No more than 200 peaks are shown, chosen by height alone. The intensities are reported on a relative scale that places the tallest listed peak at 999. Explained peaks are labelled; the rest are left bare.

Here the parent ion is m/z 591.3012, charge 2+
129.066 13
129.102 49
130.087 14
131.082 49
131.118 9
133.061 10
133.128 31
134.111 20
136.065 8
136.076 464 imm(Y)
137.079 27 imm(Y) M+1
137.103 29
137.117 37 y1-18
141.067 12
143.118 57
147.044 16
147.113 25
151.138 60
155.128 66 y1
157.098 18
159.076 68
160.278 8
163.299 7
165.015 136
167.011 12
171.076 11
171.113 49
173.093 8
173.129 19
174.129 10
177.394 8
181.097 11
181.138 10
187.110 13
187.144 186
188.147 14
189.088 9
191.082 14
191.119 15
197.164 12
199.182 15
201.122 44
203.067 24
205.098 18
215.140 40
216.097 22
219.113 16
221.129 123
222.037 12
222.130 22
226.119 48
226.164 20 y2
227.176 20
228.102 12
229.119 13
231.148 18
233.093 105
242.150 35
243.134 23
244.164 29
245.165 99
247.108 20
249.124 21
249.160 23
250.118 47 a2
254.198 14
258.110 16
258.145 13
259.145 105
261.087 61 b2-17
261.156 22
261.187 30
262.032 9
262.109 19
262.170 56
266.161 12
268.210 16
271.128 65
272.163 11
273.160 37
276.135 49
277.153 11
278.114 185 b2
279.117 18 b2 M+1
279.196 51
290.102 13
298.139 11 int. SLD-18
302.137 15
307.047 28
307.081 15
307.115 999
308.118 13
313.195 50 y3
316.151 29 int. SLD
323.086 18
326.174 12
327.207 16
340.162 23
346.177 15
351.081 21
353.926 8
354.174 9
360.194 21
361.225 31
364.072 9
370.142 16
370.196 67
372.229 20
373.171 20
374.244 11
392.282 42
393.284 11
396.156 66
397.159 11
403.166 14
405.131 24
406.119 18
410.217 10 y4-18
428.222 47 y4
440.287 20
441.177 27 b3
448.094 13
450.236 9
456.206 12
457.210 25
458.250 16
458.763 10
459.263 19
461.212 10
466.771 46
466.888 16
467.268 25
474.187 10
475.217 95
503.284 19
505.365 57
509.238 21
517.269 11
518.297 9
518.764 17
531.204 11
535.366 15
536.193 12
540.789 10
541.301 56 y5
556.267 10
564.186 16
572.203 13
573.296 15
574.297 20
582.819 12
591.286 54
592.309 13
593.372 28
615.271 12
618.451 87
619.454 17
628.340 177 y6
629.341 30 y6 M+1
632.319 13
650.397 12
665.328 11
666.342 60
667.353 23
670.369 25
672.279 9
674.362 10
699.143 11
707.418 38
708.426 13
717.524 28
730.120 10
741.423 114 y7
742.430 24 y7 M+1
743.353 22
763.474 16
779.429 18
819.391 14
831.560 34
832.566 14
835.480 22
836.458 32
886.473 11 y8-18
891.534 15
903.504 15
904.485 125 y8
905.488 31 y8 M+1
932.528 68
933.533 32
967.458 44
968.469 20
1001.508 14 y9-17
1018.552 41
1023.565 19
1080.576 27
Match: YNYLSLDSAK[+8.0142]
Posterior probability: 0.99
Mods: a heavy SILAC label on K10; Monoisotopic mass: 1180.5856 Da; Mass error: +1.9 ppm; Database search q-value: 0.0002; Observed mass: 1180.588 Da

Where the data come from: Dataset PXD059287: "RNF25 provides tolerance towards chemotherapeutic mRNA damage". Species of origin: Homo sapiens. Conditions of this sample: strain: HAP1; material: cells; dose: 5 µM; time: 4 hours; extract: diGly (ubiquitin remnant) peptide enrichment. The digestion used trypsin. How were the spectra acquired? On Q Exactive Plus, using HCD.